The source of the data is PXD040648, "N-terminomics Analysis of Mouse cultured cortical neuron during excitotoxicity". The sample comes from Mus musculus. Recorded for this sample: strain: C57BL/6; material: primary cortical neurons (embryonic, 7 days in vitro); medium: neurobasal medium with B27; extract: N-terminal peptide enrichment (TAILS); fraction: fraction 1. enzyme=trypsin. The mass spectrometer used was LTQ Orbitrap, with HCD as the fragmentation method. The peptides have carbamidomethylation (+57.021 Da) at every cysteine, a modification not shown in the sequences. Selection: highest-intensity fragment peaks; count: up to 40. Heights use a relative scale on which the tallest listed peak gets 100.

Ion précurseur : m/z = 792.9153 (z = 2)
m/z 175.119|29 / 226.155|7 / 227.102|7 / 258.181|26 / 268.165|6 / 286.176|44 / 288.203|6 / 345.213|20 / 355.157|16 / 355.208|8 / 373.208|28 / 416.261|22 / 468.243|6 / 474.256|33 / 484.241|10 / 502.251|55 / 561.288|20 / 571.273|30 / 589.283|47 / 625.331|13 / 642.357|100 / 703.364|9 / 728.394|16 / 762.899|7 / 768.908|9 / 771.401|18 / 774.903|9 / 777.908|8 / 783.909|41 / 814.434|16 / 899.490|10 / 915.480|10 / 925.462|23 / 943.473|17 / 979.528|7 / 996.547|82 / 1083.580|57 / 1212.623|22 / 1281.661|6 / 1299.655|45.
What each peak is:
y1 +R 175.119
y2 +L 288.203
y3 +Q 416.261
y5 +PE 642.357
y6 +E 771.401
y7 +K 899.490
y8 +P 996.547
y9 +S 1083.580
y10 +E 1212.623
y11 +S 1299.655
b2 +SK[+70.0419] 286.176
b3 +S 373.208
b4 +E 502.251
b5 +S 589.283
b7 +PK 814.434
b8 +E 943.473
y5-NH3 625.331
y8-NH3 979.528
b2-H2O 268.165
b4-H2O 484.241
b5-H2O 571.273
b8-H2O 925.462
a2 258.181
a3 345.213
a4 474.256
a5 561.288
a8 915.480
precursor-H2O++ 783.909
internal PK 226.155
internal EP 227.102
internal PEQL 468.243
Matches:
* SK[+70.0419]SESPKEPEQLR - fair, 80%
* none of these - speculative, 20%
Neutral mass: 1583.816 Da